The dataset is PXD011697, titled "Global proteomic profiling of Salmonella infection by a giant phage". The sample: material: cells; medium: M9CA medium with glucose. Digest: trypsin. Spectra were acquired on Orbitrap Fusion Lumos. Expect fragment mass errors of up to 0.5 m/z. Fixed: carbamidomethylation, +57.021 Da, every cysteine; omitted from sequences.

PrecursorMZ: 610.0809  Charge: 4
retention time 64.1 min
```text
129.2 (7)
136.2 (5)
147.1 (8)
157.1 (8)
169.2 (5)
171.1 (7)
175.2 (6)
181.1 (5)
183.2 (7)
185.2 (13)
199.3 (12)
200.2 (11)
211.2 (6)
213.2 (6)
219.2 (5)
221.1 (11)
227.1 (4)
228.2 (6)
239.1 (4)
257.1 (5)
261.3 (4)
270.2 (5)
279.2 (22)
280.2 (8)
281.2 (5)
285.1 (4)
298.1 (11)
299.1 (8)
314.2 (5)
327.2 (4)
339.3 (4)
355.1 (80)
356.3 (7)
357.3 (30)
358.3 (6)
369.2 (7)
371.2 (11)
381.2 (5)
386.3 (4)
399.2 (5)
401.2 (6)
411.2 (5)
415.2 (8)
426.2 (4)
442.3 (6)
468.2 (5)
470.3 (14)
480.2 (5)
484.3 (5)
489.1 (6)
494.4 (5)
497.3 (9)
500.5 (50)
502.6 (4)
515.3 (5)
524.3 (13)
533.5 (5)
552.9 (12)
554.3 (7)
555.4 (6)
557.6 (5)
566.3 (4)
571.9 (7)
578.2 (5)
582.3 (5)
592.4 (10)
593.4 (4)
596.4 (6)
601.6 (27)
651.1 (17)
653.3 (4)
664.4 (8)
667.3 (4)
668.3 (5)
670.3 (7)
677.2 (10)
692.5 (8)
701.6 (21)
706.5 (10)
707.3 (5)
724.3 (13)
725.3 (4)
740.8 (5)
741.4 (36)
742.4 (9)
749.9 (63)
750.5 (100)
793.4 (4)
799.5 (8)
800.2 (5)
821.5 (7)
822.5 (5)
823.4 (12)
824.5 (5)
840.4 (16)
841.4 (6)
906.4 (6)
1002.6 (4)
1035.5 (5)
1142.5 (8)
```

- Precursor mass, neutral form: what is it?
  (m/z − 1.00728) × 4 = 2436.294 Da.

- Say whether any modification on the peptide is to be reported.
  Nope.

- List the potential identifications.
  NLQQGEAVVPTVAQSNHGHLPIK, 99%

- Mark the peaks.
  147.1 [y1], 357.3 [y3], 470.3 [y4], 664.4 [y6], 1002.6 [y9], 601.6 [y11^2], 651.1 [y12^2], 701.6 [y13^2], 749.9 [y14^2], 500.5 [y14^3], 799.5 [y15^2], 228.2 [b2], 484.3 [b4], 670.3 [b6], 741.4 [b7], 371.2 [b7^2], 840.4 [b8], 592.4 [y11-H2O^2], 524.3 [b5-NH3], 724.3 [b7-NH3], 823.4 [b8-NH3], 358.3 [y3 isotope], 725.3 [b7-NH3 isotope], 742.4 [b7 isotope], 824.5 [b8-NH3 isotope], 841.4 [b8 isotope]